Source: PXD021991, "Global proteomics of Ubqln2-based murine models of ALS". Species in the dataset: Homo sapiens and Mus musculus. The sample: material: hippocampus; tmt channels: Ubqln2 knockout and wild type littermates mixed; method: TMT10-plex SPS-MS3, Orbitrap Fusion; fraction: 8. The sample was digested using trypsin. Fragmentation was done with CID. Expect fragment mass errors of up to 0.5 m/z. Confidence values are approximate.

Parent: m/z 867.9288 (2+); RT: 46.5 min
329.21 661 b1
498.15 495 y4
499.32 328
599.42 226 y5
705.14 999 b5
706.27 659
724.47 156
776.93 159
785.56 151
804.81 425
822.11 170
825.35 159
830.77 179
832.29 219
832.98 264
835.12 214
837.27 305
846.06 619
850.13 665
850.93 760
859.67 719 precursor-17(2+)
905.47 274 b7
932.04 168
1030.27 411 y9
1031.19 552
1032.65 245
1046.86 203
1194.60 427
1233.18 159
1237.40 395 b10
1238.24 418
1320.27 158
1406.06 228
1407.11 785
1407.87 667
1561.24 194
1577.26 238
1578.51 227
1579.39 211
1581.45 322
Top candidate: (tmt)-VSSSDVTC(cam)ATPPER [0.90]
Molecular formula: C68[13C]4H120N19[15N]O27S; Calculated mass: 1733.8457 Da; Error: -1.5 ppm; Bonds covered: 5 of 13; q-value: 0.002; Stretches of unproven order: S2-D5, V6-T7, C8-A9, P11-R14